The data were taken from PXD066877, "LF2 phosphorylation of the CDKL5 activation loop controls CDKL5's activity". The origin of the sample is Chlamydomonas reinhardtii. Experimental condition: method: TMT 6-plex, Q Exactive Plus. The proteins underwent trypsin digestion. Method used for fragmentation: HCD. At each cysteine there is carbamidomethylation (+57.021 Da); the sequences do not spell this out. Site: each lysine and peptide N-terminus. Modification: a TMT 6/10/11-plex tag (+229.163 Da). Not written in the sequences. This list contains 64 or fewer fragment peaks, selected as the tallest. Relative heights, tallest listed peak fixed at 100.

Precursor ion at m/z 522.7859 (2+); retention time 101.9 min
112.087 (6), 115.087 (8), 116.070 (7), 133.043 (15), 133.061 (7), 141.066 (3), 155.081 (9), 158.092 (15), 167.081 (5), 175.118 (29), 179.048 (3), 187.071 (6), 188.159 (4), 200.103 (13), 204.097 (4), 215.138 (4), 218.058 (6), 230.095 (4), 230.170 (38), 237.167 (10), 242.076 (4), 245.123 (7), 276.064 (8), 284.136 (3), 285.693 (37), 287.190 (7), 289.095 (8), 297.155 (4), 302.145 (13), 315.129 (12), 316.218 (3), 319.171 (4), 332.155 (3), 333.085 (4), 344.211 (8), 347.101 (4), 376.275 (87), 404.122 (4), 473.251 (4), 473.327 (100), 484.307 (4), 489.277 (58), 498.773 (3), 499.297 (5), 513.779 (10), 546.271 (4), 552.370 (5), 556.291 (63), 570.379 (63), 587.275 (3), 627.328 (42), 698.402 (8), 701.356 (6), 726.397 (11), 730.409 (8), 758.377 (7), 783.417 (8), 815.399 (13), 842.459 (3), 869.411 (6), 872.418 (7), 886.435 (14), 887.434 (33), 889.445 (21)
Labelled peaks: 112.087 [immonium R-NH3]; 158.092 [y1-NH3+]; 175.118 [y1+]; 230.170 [tag ion]; 245.123 [y2-NH3+]; 287.190 [b1+]; 302.145 [y3-NH3+]; 316.218 [a2+]; 319.171 [y3+]; 344.211 [b2+]; 489.277 [y5+]; 513.779 [parent-H2O++]; 556.291 [b4+]; 587.275 [y6-NH3+]; 627.328 [b5+]; 698.402 [a6+]; 701.356 [y7+]; 726.397 [b6+]; 758.377 [y8+]; 783.417 [b7+]
Putative IDs:
  GGPDAVGSR (0.99)
Mods: only the fixed ones
Chemical formula: C40[13C]4H74N13[15N]O15
Monoisotopic mass: 1043.5563 Da
Mass error: +0.9 ppm
Matched intensity: 37%
Bond coverage: 7 of 8
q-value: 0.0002
Neutral mass: 1043.557 Da